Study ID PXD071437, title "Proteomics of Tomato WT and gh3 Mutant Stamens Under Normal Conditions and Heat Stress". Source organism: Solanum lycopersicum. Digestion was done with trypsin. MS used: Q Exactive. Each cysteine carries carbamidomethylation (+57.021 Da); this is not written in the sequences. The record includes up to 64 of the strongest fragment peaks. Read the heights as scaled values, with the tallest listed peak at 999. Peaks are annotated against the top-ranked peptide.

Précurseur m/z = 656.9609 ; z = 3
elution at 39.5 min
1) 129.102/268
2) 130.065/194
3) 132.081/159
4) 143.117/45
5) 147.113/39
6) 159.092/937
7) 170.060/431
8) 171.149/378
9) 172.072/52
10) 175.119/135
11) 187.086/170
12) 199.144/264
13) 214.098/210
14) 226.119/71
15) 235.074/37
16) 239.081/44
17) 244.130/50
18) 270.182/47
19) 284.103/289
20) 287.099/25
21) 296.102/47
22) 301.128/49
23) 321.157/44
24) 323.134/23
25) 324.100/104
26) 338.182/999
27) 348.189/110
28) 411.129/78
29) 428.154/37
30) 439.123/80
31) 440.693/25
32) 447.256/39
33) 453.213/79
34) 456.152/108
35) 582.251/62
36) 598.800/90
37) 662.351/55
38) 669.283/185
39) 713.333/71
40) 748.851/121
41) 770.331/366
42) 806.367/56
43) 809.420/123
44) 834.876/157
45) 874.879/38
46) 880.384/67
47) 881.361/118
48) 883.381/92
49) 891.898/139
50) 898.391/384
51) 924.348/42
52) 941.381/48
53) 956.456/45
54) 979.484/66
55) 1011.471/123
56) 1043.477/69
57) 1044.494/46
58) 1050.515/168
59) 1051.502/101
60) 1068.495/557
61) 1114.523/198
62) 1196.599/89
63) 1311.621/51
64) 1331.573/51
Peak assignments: 175.12 y(1) | 338.18 y(2) | 453.21 y(3) | 582.25 y(4) | 669.28 y(5) | 770.33 y(6) | 898.39 y(7) | 1011.47 y(8) | 1068.50 y(9) | 1196.60 y(10) | 598.80 y(10)^2 | 1311.62 y(11) | 713.33 y(12)^2 | 748.85 y(13)^2 | 806.37 y(14)^2 | 834.88 y(15)^2 | 891.90 y(16)^2 | 301.13 b(2) | 321.16 y(2)-NH3 | 880.38 y(7)-H2O | 881.36 y(7)-NH3 | 440.69 y(7)-H2O^2 | 284.10 b(2)-NH3 | 456.15 b(4)-NH3 | 941.38 b(9)-NH3 | 172.07 NG internal | 244.13 DK internal | 287.10 NGD internal | 159.09 immonium W
Call: WNGDANDKGIQTSEDYR [99%]
Modifications: none
Monoisotopic mass: 1967.8609 Da
Cleavages seen: 16 of 16
Protein: Calreticulin (A0A3Q7ENN1)
Observed mass: 1967.861 Da
Looks chimeric with: VVASM[+15.9949]FNTVSNK, 2+, precursor 656.83. Ions: 147.11 y(1) | 199.14 b(2) | 270.18 b(3) | 348.19 y(3) | 447.26 y(4) | 662.35 y(6) | 809.42 y(7) | 956.46 y(8) | 1043.48 y(9) | 1114.52 y(10)